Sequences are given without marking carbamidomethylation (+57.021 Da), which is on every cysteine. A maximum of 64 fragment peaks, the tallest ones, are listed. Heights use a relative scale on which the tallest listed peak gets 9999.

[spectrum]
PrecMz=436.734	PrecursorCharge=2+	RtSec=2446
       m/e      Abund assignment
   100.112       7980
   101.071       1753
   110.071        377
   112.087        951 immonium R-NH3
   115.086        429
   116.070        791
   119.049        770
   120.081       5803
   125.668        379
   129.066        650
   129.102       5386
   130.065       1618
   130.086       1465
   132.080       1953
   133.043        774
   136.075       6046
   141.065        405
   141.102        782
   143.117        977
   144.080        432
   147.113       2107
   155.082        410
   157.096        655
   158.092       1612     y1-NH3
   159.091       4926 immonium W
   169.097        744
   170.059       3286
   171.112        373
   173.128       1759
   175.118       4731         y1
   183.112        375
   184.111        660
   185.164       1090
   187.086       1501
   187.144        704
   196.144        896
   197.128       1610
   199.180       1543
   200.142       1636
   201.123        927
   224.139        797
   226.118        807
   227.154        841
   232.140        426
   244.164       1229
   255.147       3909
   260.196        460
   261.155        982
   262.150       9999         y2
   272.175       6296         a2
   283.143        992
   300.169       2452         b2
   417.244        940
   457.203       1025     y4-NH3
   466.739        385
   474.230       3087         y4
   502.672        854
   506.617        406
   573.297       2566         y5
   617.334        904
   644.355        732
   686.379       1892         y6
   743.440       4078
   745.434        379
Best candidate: WLVPDSR [very strong]
Chemical formula: C40H61N11O11
Calculated mass: 871.4552 Da
Bonds covered: 5 of 6
Species: Homo sapiens
Precursor neutral mass: 871.453 Da

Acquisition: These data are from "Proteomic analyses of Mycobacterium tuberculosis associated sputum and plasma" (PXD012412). The study's record names Mycobacterium tuberculosis and Homo sapiens. Recorded for this sample: extract: FASP tryptic digest. Digestion of the proteins employed trypsin. MS/MS on Q Exactive, fragmentation by HCD.